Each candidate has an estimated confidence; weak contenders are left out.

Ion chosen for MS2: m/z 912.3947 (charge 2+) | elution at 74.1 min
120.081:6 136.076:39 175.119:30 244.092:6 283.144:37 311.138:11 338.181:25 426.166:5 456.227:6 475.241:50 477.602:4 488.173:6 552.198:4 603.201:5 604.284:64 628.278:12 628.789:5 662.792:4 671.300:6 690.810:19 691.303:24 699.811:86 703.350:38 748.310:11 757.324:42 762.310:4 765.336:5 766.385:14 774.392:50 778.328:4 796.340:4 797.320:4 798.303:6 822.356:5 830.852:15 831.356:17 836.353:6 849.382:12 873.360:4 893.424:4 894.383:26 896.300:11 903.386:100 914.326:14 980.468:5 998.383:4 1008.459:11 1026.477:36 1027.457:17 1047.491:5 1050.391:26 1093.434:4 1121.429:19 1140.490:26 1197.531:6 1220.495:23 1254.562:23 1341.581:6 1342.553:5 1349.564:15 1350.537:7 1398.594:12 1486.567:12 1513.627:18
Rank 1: YFDGSGGNN(deam)HAVEHYR, 0.80; else YFDGSGGN(deam)NHAVEHYR, 0.20
Protein's organism: Homo sapiens
Assigned peaks, assuming the first:
120.081 6 immonium F
136.076 39 immonium Y
175.119 30 y1
244.092 6 n/a
283.144 37 a2
311.138 11 b2
338.181 25 y2
426.166 5 b3
456.227 6 n/a
475.241 50 y3
477.602 4 n/a
488.173 6 n/a
552.198 4 n/a
603.201 5 n/a
604.284 64 y4
628.278 12 n/a
628.789 5 n/a
662.792 4 y12-NH3++
671.300 6 y12++
690.810 19 y13-H2O++
691.303 24 y13-NH3++
699.811 86 y13++
703.350 38 y5
748.310 11 y14-H2O++
757.324 42 y14++
762.310 4 n/a
765.336 5 n/a
766.385 14 n/a
774.392 50 y6
778.328 4 n/a
796.340 4 n/a
797.320 4 n/a
798.303 6 b8
822.356 5 y15-NH3++
830.852 15 y15++
831.356 17 y15++ iso1
836.353 6 n/a
849.382 12 n/a
873.360 4 n/a
893.424 4 n/a
894.383 26 n/a
896.300 11 b9-NH3
903.386 100 prec-H2O++
914.326 14 n/a
980.468 5 n/a
998.383 4 n/a
1008.459 11 y8-H2O
1026.477 36 y8
1027.457 17 n/a
1047.491 5 n/a
1050.391 26 b10
1093.434 4 a11
1121.429 19 b11
1140.490 26 n/a
1197.531 6 y10
1220.495 23 b12
1254.562 23 y11
1341.581 6 y12
1342.553 5 n/a
1349.564 15 n/a
1350.537 7 n/a
1398.594 12 n/a
1486.567 12 n/a
1513.627 18 y14

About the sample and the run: Organism of origin: Homo sapiens. Sample conditions: material: prostate tissue, FFPE radical prostatectomy; extract: whole cell protein extract, FASP digest; method: super-SILAC spike-in, SAX fractionation, Q Exactive. Protease used: trypsin. Which fragmentation method? HCD.